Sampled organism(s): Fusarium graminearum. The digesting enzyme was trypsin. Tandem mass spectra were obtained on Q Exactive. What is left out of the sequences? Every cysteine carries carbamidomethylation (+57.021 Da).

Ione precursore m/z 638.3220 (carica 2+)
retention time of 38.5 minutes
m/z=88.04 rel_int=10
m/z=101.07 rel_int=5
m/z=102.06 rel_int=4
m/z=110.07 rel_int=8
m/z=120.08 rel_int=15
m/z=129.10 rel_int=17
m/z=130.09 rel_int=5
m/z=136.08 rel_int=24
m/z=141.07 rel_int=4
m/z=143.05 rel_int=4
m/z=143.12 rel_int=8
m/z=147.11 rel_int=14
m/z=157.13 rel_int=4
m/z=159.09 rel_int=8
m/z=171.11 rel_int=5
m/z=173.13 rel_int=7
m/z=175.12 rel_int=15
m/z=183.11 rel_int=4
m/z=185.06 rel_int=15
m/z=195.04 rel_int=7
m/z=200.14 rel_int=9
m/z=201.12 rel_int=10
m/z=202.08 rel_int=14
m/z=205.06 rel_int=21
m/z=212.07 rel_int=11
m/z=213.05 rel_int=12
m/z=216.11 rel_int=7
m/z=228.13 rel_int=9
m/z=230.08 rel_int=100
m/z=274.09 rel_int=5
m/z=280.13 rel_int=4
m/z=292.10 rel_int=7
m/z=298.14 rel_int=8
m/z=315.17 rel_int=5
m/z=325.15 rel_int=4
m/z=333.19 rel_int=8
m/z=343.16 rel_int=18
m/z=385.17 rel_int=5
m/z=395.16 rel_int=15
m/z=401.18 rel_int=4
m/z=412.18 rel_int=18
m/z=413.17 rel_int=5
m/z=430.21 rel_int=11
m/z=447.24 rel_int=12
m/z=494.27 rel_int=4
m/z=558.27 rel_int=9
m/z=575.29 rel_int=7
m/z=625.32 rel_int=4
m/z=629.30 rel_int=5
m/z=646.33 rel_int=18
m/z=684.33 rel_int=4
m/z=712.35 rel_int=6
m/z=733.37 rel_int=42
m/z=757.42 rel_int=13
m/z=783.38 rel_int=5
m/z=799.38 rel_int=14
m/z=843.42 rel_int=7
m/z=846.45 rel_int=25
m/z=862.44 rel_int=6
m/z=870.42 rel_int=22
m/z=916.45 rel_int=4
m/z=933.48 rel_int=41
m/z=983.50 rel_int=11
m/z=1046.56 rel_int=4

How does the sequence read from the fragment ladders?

The precursor at m/z 638.3220 with charge 2+ has a neutral mass of 1274.629 Da.

In the y series, reading runs from the C-terminus and begins at water plus a proton (19.018):
y1 147.11: +128.09 = K
y2 333.19: +186.08 = W
y3 447.24: +114.05 = N
y4 575.29: +128.05 = Q
y5 646.33: +71.04 = A
y6 733.37: +87.04 = S
y7 846.45: +113.08 = L/I
y8 933.48: +87.03 = S
y9 1046.56: +113.08 = L/I
Going from the last y ion to the whole peptide (MH+): 229.08 = perhaps D + N (order unknown)

b ladder (N-terminus first), start = proton (1.007):
b2 230.08: +229.07 = perhaps D + N (order unknown)
b3 343.16: +113.08 = L/I

From these steps alone: <gap 229.07>LSLSAQNWK. Read L as L or I.

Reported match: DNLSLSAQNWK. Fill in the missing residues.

DN accounts for the 229.07 gap (calc. 229.070).
Peptide mass: 1274.626 Da (calculated).

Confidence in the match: 99%
Peaks accounted for:
* 147.11 = y1 +K
* 333.19 = y2 +W
* 447.24 = y3 +N
* 575.29 = y4 +Q
* 646.33 = y5 +A
* 733.37 = y6 +S
* 846.45 = y7 +L
* 933.48 = y8 +S
* 1046.56 = y9 +L
* 230.08 = b2 +DN
* 343.16 = b3 +L
* 129.10 = y1-H2O
* 130.09 = y1-NH3
* 430.21 = y3-NH3
* 558.27 = y4-NH3
* 916.45 = y8-NH3
* 212.07 = b2-H2O
* 213.05 = b2-NH3
* 325.15 = b3-H2O
* 412.18 = b4-H2O
* 413.17 = b4-NH3
* 684.33 = b7-NH3
* 88.04 = a1
* 202.08 = a2
* 315.17 = a3
* 173.13 = internal-LS-CO
* 183.11 = internal-LS-H2O
* 200.14 = internal-NL-CO
* 201.12 = internal-LS
* 228.13 = internal-NL
* 401.18 = internal-SAQN
* 101.07 = Imm-Q
* 159.09 = Imm-W